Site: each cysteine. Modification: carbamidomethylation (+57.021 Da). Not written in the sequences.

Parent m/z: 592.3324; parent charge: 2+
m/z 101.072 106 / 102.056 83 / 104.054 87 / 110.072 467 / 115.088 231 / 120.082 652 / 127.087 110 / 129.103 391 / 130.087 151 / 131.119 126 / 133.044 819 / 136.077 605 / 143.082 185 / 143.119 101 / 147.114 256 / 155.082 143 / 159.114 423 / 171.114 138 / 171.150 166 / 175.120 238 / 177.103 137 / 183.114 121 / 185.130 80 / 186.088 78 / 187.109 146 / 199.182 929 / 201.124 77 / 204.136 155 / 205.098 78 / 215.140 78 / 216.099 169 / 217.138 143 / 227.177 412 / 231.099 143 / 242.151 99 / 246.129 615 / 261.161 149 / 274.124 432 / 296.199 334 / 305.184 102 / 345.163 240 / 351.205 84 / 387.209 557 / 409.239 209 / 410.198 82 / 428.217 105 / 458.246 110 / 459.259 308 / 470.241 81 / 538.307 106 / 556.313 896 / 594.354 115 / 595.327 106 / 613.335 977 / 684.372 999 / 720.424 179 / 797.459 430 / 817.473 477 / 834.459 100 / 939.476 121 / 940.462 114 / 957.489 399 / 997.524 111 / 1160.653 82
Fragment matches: y(1) 147.114 | y(2) 204.136 | y(3) 305.184 | y(5) 459.259 | y(6) 556.313 | y(7) 613.335 | y(8) 684.372 | y(9) 797.459 | y(10) 957.489 | b(2) 227.177 | b(3) 387.209 | y(1)-H2O 129.103 | y(1)-NH3 130.087 | y(2)-NH3 187.109 | y(6)-H2O 538.307 | y(7)-H2O 595.327 | y(10)-H2O 939.476 | y(10)-NH3 940.462 | y(10)-H2O++ 470.241 | a(2) 199.182 | internal-GP-CO 127.087 | internal-GP 155.082 | internal-LA 185.130 | internal-GTG 216.099 | internal-LAG 242.151 | internal-LC-CO 246.129 | internal-LC 274.124 | internal-CLA 345.163 | internal-LCLA 458.246 | imm(C(cam)) 133.044
Top hit: ILCLAGPPGTGK
How sure: 0.99
Close rivals: none found
Mods: only the fixed ones
Elemental formula: C52H90N14O15S
Error: +6.1 ppm
Explained intensity: 62%
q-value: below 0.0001
Protein: Lon protease homolog, mitochondrial (PIM1, Q5A6N1)
Residues: 543-554
Protein's organism: Candida albicans
Precursor neutral mass: 1182.650 Da

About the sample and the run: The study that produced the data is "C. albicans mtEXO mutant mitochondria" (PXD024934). The sample comes from Candida albicans. Sample conditions: material: isolated mitochondria; extract: FASP trypsin digest. The proteins underwent trypsin digestion. The peptide ions were fragmented by HCD; the mass spectrometer was LTQ Orbitrap Elite.